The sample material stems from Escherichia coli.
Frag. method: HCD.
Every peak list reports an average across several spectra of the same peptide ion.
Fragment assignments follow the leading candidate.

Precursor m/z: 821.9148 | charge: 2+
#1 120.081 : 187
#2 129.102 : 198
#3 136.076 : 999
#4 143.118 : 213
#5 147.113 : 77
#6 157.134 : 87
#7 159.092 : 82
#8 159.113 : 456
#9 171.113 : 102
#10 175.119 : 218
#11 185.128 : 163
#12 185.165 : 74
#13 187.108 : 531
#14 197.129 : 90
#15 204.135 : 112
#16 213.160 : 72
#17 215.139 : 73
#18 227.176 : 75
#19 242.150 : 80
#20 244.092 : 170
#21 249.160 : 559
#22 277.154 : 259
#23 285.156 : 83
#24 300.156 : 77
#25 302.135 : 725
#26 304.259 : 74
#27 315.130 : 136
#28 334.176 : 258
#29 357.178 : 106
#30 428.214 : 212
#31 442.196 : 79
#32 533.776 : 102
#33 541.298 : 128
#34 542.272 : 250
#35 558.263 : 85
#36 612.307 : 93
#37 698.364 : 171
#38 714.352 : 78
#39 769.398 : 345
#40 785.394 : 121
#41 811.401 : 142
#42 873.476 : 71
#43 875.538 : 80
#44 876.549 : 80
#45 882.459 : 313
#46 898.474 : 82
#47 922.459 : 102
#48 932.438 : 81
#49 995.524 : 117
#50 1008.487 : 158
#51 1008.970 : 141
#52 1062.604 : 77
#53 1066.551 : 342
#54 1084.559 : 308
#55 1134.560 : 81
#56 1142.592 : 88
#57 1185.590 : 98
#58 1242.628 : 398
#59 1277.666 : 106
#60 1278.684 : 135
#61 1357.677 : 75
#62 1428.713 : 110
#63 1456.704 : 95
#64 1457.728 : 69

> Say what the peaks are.
120.081 -> imm F | 136.076 -> imm Y | 157.134 -> internal-IA-CO | 159.092 -> imm W | 159.113 -> a2 | 185.128 -> internal-IA | 187.108 -> b2 | 242.150 -> internal-IAG | 285.156 -> internal-AGVG | 302.135 -> b3 | 558.263 -> y4 | 714.352 -> y6 | 769.398 -> y14-H2O^2 | 785.394 -> y7 | 898.474 -> y8 | 1084.559 -> y9 | 1142.592 -> b12 | 1185.590 -> y10 | 1242.628 -> y11 | 1456.704 -> y13 | 1457.728 -> y13 M+1

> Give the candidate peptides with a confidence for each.
1. SVDVGTWIAGVGYRF[Oxidation] | 0.99

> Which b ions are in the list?
b2, b3 and b12.

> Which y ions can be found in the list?
y4, y6, y7, y8, y9, y10, y11 and y13.

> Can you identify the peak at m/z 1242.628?
The peak at m/z 1242.628 is y11: the last 11 residues (GTWIAGVGYRF), charge 1+.